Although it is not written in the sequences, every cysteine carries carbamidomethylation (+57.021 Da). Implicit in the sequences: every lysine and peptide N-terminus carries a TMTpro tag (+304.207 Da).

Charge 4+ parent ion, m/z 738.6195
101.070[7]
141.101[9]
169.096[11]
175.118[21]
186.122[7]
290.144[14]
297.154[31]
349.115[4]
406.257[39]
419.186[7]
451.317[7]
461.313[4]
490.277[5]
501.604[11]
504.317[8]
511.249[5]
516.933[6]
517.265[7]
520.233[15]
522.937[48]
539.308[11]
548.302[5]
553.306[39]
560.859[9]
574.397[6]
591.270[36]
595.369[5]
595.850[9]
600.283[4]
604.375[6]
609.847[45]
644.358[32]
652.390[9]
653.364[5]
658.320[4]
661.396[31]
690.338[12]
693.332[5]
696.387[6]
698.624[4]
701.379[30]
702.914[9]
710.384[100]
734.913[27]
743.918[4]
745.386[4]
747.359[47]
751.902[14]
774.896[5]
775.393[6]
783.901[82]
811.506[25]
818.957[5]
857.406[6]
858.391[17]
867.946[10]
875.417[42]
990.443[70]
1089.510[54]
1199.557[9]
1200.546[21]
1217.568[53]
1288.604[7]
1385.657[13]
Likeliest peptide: RLPAS[Phospho]PVISNM[Oxidation]PAQVDQGVATEDR
Conf.: 95%
Mods: phosphorylation on S5 and oxidation on M11 | Calculated monoisotopic mass: 2950.4544 Da | Mass error: -1.9 ppm | Backbone bonds with an ion: 19 of 23 | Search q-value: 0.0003 | Neutral mass: 2950.449 Da
Fragment matches: y1 at 175.118, y2 at 290.144, y3 at 419.186, y4 at 520.233, y5 at 591.270, y6 at 690.338, y7 at 747.359, y8 at 875.417, y9 at 990.443, y10 at 1089.510, y11 at 1217.568, y12 at 1288.604, y13 at 1385.657, y13^2 at 693.332, b1 at 461.313, b2 at 574.397, b7^2 at 553.306, b8^2 at 609.847, b9^2 at 653.364, b10^2 at 710.384, b11^2 at 783.901, b13^2 at 867.946, y8-18 at 857.406, y8-17 at 858.391, y11-18 at 1199.557, y11-17 at 1200.546, y11-18^2 at 600.283, b5-98 at 811.506, b5-98^2 at 406.257, b7-98^2 at 504.317, b8-98^2 at 560.859, b9-98^2 at 604.375, b9-18^2 at 644.358, b10-98^2 at 661.396, b10-18^2 at 701.379, b11-98^2 at 734.913, b11-18^2 at 774.896, b11-17^2 at 775.393, b13-98^2 at 818.957, int. PA-28 at 141.101, int. PA at 169.096, int. PAQ at 297.154, int. SNM[Oxidation] at 349.115, int. PAQVD at 511.249, int. PVISNM[Oxidation] at 658.320, imm. Q at 101.070

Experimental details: The sample: fraction: 6. Protein cleavage by trypsin. Fragmentation was done with HCD.